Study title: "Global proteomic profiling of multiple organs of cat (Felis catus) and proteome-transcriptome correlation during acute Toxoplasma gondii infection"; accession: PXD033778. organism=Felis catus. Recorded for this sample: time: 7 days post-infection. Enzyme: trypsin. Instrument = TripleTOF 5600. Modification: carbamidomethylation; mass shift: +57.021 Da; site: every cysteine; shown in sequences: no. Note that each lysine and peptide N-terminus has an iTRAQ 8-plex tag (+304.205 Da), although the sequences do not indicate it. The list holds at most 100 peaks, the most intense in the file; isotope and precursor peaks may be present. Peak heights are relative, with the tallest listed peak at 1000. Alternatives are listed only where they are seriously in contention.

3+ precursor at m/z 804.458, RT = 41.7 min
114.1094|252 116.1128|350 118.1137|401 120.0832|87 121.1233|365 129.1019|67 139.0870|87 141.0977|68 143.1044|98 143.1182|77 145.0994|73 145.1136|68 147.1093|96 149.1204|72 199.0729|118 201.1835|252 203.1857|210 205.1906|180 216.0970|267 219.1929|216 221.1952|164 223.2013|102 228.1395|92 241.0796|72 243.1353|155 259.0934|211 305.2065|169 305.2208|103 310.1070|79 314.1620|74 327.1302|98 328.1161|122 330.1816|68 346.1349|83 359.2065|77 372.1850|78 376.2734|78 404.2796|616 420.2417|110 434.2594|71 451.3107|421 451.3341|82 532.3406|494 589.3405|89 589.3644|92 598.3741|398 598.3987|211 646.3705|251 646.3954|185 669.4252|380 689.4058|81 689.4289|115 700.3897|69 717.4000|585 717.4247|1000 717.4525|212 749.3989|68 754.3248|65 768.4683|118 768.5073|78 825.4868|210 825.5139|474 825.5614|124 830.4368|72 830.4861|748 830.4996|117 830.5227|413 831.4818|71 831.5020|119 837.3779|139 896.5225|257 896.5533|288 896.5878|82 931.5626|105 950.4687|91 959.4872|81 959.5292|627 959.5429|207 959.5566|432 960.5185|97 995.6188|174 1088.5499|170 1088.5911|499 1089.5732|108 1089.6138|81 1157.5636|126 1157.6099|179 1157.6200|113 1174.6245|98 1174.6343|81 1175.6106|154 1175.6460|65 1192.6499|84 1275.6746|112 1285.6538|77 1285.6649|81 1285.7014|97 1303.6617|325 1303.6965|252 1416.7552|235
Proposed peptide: VQGGALEESQLVAGVAFK
Certainty: 99%
Mods: only the fixed ones | Elemental formula: C94[13C]14H179N27[15N]2O32 | Cleavages seen: 17 of 17 | From protein: T-complex protein 1 subunit eta (CCT7, A0ABI7X8I1) | Organism: Felis catus | Residues the ladder does not order: none
Peak annotations:
reporter ion	114.1094
reporter ion	116.1128
reporter ion	118.1137
b1	404.2796
y1	451.3107
b2	532.3406
b3	589.3644
y2	598.3987
b4	646.3705
y3	669.4252
a5	689.4289
b5-NH3	700.3897
b5	717.4247
y4	768.5073
y5	825.5139
b6	830.4996
b6 M+1	831.5020
y6	896.5533
b7	959.5429
y7	995.6188
b8	1088.5911
b9-H2O	1157.6099
b9	1175.6106
b10-H2O	1285.6649
b10	1303.6965
b11	1416.7552